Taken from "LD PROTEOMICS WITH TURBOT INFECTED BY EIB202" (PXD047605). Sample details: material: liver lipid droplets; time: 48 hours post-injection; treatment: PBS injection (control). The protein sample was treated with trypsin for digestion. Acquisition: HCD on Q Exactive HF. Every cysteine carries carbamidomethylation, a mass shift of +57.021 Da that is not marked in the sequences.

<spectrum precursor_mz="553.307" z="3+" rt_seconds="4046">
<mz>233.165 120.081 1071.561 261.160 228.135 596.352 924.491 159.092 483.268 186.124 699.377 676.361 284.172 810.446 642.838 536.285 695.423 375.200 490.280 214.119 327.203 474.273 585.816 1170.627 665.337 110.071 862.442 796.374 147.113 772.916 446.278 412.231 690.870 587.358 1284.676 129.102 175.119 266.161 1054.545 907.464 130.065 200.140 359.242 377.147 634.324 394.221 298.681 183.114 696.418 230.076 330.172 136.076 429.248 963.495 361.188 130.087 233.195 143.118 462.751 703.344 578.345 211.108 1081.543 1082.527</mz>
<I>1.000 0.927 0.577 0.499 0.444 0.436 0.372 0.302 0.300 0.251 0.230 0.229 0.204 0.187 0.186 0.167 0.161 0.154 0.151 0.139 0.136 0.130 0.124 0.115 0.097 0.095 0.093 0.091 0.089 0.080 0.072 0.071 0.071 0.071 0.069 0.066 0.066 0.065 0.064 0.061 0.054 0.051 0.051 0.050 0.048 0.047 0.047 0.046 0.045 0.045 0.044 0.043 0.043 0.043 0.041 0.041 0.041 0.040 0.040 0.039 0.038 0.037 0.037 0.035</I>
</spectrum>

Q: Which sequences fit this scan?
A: IFLNVFNDVLAQHK
ID confidence: 99%
Also possible: -

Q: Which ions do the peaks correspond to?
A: 110.071 = imm H; 120.081 = imm F; 129.102 = y1-18; 130.087 = y1-17; 147.113 = y1; 186.124 = int NV-28; 200.140 = int LN-28; 214.119 = int NV; 228.135 = int LN; 230.076 = int ND; 233.165 = a2; 261.160 = b2; 266.161 = y2-18; 284.172 = y2; 298.681 = y5^2; 327.203 = int LNV; 361.188 = int NVF; 375.200 = int FLN; 377.147 = int FND; 394.221 = y3-18; 412.231 = y3; 462.751 = y8^2; 474.273 = int FLNV; 483.268 = y4; 536.285 = y9^2; 585.816 = y10^2; 587.358 = b5; 596.352 = y5; 634.324 = y11-17^2; 642.838 = y11^2; 690.870 = y12-17^2; 695.423 = y6; 699.377 = y12^2; 772.916 = y13^2; 810.446 = y7; 907.464 = y8-17; 924.491 = y8; 963.495 = b8; 1071.561 = y9; 1170.627 = y10; 1284.676 = y11

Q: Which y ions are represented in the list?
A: y1, y2, y3, y4, y5, y6, y7, y8, y9, y10, y11, y12 and y13.

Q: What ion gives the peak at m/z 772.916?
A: Peak m/z 772.916 -> y13^2: the last 13 residues (FLNVFNDVLAQHK), charge 2+.

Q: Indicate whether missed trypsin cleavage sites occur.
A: None were missed.

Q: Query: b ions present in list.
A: b2, b5 and b8.